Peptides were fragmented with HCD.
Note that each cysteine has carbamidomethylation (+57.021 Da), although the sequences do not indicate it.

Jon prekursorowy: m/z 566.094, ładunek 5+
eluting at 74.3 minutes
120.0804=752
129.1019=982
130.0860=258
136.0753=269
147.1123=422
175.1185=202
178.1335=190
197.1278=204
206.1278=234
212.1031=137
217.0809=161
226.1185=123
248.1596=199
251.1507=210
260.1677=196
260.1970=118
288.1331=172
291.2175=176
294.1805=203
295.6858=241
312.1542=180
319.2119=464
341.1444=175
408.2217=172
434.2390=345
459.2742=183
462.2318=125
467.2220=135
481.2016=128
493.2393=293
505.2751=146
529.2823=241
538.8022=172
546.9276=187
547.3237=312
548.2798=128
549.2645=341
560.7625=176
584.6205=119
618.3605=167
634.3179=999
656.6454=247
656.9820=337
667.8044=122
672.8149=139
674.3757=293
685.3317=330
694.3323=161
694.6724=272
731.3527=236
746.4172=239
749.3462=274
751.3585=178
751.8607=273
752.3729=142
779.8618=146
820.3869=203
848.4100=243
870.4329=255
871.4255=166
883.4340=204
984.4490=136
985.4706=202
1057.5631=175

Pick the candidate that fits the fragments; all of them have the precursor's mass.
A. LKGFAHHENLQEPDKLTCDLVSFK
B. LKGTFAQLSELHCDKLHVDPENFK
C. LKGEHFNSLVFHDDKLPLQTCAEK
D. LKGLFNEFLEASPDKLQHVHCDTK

Select B (LKGTFAQLSELHCDKLHVDPENFK).

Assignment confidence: 0.99
Interpreted peaks:
120.0804 immonium F
129.1019 y(1)-H2O
130.0860 y(1)-NH3
147.1123 y(1)
294.1805 y(2)
312.1542 internal VDP
341.1444 internal PEN
408.2217 y(3)
434.2390 internal KGTF
467.2220 internal SELH
493.2393 y(8)++
529.2823 b(10)-H2O++
546.9276 y(13)+++
547.3237 b(5)
584.6205 y(14)+++
618.3605 b(6)
634.3179 y(5)
656.6454 y(16)+++
656.9820 y(16)+++ M+1
694.3323 y(17)+++
694.6724 y(17)+++ M+1
746.4172 b(7)
749.3462 y(6)
751.3585 y(12)++
751.8607 y(12)++ M+1
848.4100 y(7)
984.4490 y(16)++
985.4706 y(8)
1057.5631 b(10)-H2O